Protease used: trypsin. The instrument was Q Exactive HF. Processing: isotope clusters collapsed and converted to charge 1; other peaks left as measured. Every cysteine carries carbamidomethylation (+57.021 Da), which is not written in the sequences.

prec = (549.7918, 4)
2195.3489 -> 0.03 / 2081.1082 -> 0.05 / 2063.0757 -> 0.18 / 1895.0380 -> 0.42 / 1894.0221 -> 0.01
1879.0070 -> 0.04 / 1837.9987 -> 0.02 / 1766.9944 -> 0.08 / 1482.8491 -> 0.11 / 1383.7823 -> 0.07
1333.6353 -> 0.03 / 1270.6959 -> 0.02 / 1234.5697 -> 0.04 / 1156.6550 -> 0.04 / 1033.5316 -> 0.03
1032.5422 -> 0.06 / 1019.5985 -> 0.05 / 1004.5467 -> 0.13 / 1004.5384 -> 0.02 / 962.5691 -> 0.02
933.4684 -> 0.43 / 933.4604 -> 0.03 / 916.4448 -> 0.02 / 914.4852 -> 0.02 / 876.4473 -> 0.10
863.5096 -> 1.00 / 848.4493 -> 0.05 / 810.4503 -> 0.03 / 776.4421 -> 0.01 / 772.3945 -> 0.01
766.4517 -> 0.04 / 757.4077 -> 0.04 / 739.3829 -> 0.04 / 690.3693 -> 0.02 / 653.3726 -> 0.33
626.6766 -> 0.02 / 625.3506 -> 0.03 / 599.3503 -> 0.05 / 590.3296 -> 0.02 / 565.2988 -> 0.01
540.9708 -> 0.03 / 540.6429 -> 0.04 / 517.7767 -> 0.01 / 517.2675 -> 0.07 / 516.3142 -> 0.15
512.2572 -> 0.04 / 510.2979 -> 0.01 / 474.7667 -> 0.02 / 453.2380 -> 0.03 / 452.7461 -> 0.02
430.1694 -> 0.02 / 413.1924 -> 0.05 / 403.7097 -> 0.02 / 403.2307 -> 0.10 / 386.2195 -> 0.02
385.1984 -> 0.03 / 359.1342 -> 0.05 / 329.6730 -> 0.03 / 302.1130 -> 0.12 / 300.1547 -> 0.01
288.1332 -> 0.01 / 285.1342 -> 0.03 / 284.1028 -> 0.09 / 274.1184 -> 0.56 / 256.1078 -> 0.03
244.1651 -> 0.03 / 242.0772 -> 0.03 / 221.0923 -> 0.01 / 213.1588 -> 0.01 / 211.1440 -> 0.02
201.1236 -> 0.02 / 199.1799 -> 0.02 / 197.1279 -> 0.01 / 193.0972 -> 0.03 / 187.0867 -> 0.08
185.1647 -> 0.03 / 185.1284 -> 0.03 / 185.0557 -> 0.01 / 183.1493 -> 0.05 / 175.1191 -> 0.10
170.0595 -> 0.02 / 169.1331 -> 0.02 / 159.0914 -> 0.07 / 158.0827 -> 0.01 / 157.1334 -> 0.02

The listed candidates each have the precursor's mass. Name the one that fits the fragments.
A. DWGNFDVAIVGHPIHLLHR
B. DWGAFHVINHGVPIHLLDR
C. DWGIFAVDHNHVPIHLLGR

Which one? B, DWGAFHVINHGVPIHLLDR. A count of matched b and y ions gives 6 for A, 26 for B and 6 for C.

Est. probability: 99%
Fragment matches:
863.5096	y7
274.1184	a2
1895.0380	y17
653.3726	y5
2063.0757	y18-H2O
516.3142	y4
302.1130	b2
1482.8491	y13
403.2307	y3
175.1191	y1
284.1028	b2-H2O
1766.9944	y15
1383.7823	y12
159.0914	imm W
1032.5422	y18-NH3²⁺
1019.5985	y9
359.1342	b3
183.1493	int PI-CO
413.1924	int GAFH
2081.1082	y18
1156.6550	y10
540.6429	y14³⁺
766.4517	y6
1234.5697	b11
1333.6353	b12
185.1647	int VI-CO
285.1342	int FH
810.4503	y14²⁺
386.2195	y10³⁺
211.1440	int PI
1270.6959	y11
962.5691	y8
430.1694	b4
169.1331	int VP-CO
1837.9987	y16
197.1279	int VP
213.1588	int VI
772.3945	b14²⁺
510.2979	y9²⁺